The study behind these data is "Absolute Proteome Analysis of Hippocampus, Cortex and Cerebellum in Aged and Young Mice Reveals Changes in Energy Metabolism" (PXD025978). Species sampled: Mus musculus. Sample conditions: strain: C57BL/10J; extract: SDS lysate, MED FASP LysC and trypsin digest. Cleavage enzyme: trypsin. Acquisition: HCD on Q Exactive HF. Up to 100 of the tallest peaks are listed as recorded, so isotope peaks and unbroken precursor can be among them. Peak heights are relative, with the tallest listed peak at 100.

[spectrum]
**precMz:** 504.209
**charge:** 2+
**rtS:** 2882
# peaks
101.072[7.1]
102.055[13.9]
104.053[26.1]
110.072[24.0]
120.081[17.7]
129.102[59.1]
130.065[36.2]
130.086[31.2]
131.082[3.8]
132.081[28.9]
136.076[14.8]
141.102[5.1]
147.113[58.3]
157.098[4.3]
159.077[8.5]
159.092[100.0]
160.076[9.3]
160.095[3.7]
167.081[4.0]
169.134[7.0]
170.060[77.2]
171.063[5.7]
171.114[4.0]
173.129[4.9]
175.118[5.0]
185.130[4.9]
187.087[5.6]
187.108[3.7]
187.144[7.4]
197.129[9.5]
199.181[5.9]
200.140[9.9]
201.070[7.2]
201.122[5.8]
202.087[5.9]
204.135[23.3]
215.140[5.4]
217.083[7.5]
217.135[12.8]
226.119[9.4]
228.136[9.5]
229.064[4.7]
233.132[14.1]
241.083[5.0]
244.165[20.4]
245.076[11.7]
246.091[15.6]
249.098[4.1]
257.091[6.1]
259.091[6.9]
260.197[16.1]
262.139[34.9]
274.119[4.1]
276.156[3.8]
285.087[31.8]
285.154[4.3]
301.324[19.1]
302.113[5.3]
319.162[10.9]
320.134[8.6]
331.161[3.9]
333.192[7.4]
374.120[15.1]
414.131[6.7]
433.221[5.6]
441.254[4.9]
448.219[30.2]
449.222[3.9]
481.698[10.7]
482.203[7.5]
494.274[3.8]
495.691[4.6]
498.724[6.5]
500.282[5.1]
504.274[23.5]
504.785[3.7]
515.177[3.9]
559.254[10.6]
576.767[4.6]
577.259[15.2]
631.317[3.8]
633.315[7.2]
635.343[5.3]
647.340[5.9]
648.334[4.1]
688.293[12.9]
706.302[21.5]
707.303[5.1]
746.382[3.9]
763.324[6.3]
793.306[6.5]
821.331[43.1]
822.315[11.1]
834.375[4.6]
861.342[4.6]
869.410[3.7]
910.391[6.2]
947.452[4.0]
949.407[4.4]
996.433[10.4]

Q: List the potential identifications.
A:
  WDEEWDK - high, 99%

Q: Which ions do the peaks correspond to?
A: 102.055 Imm-E, 129.102 y1-H2O, 130.086 y1-NH3, 147.113 y1, 159.092 Imm-W, 160.095 Imm-W isotope, 262.139 y2, 274.119 a2, 302.113 b2, 374.120 internal-DEE, 448.219 y3, 449.222 y3 isotope, 495.691 p-NH3²⁺, 559.254 y4-H2O, 577.259 y4, 688.293 y5-H2O, 706.302 y5, 707.303 y5 isotope, 821.331 y6

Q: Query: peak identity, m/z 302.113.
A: m/z: 302.113 | Ion: b2 | Description: the first 2 residues (WD), charge 1+

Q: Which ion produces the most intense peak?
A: The m/z 159.092 peak is Imm-W, meaning the immonium ion of tryptophan.

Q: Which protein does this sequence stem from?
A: Clathrin interactor 1 (Clint1, Q99KN9), residues 192 to 198.

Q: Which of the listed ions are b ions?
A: b2.